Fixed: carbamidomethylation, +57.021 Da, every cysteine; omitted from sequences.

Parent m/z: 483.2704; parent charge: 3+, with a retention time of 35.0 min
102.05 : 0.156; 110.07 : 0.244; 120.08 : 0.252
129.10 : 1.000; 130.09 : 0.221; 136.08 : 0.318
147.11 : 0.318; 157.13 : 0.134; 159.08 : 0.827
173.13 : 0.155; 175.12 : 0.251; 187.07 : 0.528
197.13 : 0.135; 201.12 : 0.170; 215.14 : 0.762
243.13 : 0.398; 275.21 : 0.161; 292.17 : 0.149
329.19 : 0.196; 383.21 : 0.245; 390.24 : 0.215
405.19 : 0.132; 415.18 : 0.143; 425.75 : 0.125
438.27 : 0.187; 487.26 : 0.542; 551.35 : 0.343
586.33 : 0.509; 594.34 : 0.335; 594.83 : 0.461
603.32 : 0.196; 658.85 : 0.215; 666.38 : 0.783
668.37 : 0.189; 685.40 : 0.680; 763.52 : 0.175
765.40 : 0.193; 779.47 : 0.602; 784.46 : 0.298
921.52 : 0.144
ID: LEQGVHVVVGTPGR (confidence 0.99)
Modifications: none | Chemical formula: C63H106N20O19 | Precursor error: -3.4 ppm | Explained intensity: 41% | Backbone bonds with an ion: 8 of 13 | Measured neutral mass: 1446.789 Da
Assignments: y1 = 175.12, y3 = 329.19, y5 = 487.26, y6 = 586.33, y7 = 685.40, y8 = 784.46, y9 = 921.52, b2 = 243.13, y7-NH3 = 668.37, y12-H2O^2 = 594.34, y12-NH3^2 = 594.83, y13-H2O^2 = 658.85, a2 = 215.14, Imm-E = 102.05, Imm-H = 110.07
Likely co-fragmented peptide: DALDLYKK/2 at m/z 483.27, with y1 = 147.11, b2 = 187.07, y2 = 275.21, b4 = 415.18, y3 = 438.27, y4 = 551.35, y5 = 666.38, y6 = 779.47

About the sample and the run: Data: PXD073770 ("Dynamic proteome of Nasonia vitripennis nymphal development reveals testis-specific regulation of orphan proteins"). The material is from Nasonia vitripennis. Proteins were digested with trypsin. What were the spectra measured on? Q Exactive HF.